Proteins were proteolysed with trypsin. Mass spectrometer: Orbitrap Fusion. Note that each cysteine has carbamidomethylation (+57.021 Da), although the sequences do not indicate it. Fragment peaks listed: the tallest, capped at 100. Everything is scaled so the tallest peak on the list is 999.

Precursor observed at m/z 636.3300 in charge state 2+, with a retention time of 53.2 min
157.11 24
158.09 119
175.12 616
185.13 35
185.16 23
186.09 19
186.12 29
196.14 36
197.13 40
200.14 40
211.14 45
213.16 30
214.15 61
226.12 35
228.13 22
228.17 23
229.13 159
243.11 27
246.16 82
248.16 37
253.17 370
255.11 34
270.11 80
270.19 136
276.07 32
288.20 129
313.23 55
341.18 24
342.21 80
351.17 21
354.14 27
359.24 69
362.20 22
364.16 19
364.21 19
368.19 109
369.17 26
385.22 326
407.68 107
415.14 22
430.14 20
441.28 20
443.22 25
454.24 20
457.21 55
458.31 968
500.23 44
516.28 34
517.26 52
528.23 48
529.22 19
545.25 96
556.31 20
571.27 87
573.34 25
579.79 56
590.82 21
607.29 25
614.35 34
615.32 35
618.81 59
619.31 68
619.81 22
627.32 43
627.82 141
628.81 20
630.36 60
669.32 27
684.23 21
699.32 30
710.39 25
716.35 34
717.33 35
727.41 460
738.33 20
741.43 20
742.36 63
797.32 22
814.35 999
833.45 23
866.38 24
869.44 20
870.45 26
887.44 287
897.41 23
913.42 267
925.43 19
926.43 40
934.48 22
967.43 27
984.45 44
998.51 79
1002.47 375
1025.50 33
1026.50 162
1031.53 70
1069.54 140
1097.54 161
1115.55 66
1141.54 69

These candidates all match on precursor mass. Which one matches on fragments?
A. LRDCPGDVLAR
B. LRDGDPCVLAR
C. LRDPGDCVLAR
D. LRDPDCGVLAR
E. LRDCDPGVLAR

A

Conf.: 0.99
Peak labels:
157.11 y1-18
158.09 y1-17
175.12 y1
185.13 internal LA
185.16 internal VL-28
213.16 internal VL
229.13 y2-17
246.16 y2
253.17 b2-17
270.11 internal PGD
270.19 b2
276.07 internal DC
342.21 y3-17
359.24 y3
364.21 y7^2
368.19 b3-17
385.22 b3
407.68 b7^2
430.14 internal DCPG
441.28 y4-17
457.21 b8^2
458.31 y4
517.26 a4
528.23 b4-17
529.22 internal RDCP
545.25 b4
556.31 y5-17
571.27 y10-17^2
579.79 y10^2
627.32 precursor-18^2
627.82 precursor-17^2
630.36 y6
699.32 b6
710.39 y7-17
727.41 y7
797.32 b7-17
814.35 b7
869.44 y8-18
887.44 y8
913.42 b8
984.45 y9-18
998.51 a9
1002.47 y9
1026.50 b9
1069.54 a10
1097.54 b10
1141.54 y10-17